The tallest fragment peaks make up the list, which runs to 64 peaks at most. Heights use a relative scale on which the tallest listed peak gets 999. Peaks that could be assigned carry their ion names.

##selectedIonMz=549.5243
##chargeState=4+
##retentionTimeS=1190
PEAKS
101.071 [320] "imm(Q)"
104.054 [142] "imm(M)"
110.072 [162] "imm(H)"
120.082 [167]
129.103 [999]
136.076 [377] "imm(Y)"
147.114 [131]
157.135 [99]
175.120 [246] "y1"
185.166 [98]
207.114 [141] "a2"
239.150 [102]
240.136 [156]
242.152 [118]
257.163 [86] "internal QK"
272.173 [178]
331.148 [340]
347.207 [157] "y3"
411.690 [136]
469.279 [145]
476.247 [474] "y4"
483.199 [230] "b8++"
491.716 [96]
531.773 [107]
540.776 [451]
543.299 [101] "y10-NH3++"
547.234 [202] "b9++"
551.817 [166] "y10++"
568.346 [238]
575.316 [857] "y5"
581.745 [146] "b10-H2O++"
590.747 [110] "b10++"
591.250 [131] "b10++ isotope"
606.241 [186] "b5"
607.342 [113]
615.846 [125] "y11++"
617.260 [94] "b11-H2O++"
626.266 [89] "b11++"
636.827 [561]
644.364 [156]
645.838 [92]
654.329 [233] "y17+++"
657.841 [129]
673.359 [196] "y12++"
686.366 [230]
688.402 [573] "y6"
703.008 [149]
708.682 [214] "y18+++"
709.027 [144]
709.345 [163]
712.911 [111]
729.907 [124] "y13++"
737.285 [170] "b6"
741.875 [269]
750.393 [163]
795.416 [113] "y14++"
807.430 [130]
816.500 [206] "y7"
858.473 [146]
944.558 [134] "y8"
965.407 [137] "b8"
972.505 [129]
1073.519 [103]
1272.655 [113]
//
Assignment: AYD[-18.0106]HHMLDQSAQKIVETAR (high)
Modified residues: dehydration on D3
Formula: C94H147N29O30S
Precursor error: +4.2 ppm
Explained intensity: 51%
Backbone bonds with an ion: 15 of 18
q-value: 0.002
From protein: Small ribosomal subunit protein uS10 (rpsJ, A0A1M6G7F8)
Location: 12-30
Precursor neutral mass: 2194.068 Da

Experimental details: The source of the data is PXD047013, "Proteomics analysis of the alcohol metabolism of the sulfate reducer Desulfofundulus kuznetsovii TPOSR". The sample originates from Desulfofundulus sp. TPOSR. Recorded for this sample: strain: TPOSR (DSM 110707); genome: GCF_011393055.1; material: cells; treatment: lactate (20 mM) as electron donor; time: mid-exponential phase. Enzyme used for proteolysis: trypsin. Mass spectrometer: Orbitrap Exploris 480. Fragmentation method: HCD.